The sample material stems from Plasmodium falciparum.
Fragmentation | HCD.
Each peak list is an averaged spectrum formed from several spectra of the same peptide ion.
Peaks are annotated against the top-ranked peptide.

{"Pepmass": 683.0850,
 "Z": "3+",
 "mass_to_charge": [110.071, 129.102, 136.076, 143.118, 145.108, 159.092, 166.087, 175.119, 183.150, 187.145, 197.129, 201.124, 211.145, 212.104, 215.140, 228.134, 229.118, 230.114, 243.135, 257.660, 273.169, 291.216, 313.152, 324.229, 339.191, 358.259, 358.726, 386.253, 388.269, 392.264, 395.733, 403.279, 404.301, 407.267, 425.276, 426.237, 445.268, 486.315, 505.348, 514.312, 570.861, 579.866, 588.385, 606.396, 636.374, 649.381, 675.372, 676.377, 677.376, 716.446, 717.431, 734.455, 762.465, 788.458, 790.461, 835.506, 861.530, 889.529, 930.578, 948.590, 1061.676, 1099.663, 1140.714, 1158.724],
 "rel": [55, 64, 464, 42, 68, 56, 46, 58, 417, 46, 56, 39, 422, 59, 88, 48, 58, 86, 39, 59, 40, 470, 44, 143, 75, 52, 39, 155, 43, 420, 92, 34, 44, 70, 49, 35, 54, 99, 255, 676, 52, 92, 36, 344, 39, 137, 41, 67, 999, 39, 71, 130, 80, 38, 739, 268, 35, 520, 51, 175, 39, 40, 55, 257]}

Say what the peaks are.
b5+ (677.376); b6+ (790.461); b4+ (514.312); b7+ (889.529); y1+ (291.216); imm(Y) (136.076); int(PI) (211.145); y2+ (392.264); int(PI-CO) (183.150); y4+ (606.396); y6+ (835.506); y9+ (1158.724); y3+ (505.348); y7+ (948.590); b3+ (386.253); int(PIL) (324.229); a5+ (649.381); y5+ (734.455); a4+ (486.315); y9++ (579.866); int(LT) (215.140); int(TQ) (230.114); a6+ (762.465); y5-NH3+ (717.431); cleaved tag (145.108); int(TQ-H2O) (212.104); int(VP) (197.129); y9-H2O+ (1140.714); y9-H2O++ (570.861); a3+ (358.259); y7-H2O+ (930.578); int(PILT) (425.276); int(LT-CO) (187.145); b2+ (273.169); b9+ (1099.663); y5-H2O+ (716.446); y8+ (1061.676); y5-H2O++ (358.726); y4-H2O+ (588.385); a7+ (861.530)

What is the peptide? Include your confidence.
[iTRAQ4plex]-GALQYLVPILTQTLTK[iTRAQ4plex]
Confidence: 99%

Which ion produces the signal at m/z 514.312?
m/z 514.312, ion b4+, the first 4 residues (GALQ), charge 1+.